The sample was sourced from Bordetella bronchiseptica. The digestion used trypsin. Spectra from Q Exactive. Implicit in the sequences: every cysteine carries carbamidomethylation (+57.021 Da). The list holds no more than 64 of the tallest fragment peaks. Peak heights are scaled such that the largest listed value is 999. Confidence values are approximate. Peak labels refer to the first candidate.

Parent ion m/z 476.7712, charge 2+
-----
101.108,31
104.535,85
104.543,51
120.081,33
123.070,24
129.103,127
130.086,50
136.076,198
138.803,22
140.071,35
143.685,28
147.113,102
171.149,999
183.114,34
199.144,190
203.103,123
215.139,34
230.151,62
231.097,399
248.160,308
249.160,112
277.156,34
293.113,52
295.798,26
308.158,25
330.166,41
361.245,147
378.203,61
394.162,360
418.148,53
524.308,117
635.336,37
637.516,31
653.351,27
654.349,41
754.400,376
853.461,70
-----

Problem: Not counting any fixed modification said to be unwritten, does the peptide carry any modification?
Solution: None to report.

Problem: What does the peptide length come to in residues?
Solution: The peptide has 8 residues.

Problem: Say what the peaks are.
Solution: 147.11 y1 +K | 248.16 y2 +T | 361.25 y3 +L | 524.31 y4 +Y | 653.35 y5 +E | 754.40 y6 +T | 853.46 y7 +V | 199.14 b2 +VV | 129.10 y1-H2O | 130.09 y1-NH3 | 230.15 y2-H2O | 635.34 y5-H2O | 171.15 a2 | 203.10 int TE-CO | 215.14 int LT | 231.10 int TE | 249.16 int YL-CO | 277.16 int YL | 293.11 int EY | 330.17 int VTE | 378.20 int YLT | 394.16 int TEY | 101.11 Imm-K | 136.08 Imm-Y

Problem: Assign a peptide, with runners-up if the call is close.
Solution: VVTEYLTK [99%]